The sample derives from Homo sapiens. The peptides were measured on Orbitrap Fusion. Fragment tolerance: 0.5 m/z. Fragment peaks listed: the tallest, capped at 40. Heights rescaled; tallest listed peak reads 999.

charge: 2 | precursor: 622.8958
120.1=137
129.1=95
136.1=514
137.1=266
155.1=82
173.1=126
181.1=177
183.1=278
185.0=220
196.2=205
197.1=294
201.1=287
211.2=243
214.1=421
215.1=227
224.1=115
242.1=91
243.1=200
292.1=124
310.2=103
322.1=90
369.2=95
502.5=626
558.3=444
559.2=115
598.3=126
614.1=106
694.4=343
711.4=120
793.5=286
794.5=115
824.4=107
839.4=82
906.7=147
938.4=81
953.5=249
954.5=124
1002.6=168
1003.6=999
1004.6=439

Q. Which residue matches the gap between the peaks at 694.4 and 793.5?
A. The gap amounts to 99.1; the matching residue is valine (V) at residue mass 99.1.

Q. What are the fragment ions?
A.
136.1 Imm-Y
185.0 y1
214.1 a2
224.1 b2-H2O
242.1 b2
322.1 b3-NH3
502.5 y8++
558.3 y4
559.2 y4 isotope
614.1 precursor-H2O++
694.4 y5
793.5 y6
794.5 y6 isotope
906.7 y7
1003.6 y8
1004.6 y8 isotope

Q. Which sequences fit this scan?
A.
1) QLPLVK(+8.01)PYLR(+10.01) | confident

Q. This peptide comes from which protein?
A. Clathrin heavy chain 2 (CLTCL1, P53675), residues 1444 to 1453; the same sequence is also encoded elsewhere (other genes: 1).

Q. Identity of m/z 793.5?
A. What appears at m/z 793.5 is y6, namely the last 6 residues (VKPYLR), charge 1+.